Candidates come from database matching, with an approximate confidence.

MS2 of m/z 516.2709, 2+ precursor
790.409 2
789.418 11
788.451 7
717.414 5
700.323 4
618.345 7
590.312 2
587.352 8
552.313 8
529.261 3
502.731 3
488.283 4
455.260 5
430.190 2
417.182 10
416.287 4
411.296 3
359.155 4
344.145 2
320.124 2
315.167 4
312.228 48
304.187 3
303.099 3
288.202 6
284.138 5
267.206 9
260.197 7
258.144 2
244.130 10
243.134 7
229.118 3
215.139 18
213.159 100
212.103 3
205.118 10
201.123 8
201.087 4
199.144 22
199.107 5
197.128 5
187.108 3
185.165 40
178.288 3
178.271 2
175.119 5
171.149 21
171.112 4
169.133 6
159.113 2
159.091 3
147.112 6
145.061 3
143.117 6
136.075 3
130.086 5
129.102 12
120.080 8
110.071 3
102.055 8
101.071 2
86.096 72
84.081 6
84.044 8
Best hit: LESDVAELR
Confidence in the match: low
Other contenders: none in contention
Measured neutral mass: 1030.527 Da
Peak identities: immonium E-H2O at 84.04 | immonium L/I at 86.10 | immonium E at 102.06 | y1+ at 175.12 | a2+ at 215.14 | b2+ at 243.13 | y2+ at 288.20 | y4+ at 488.28 | y5+ at 587.35 | y7+ at 789.42

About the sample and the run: The sample analysed here came from Homo sapiens. Recorded for this sample: material: conditioned medium; strain: leader subpopulation. Digestion: trypsin. Instrument = Thermo Orbitrap Fusion Lumos Tribrid; fragmentation = HCD.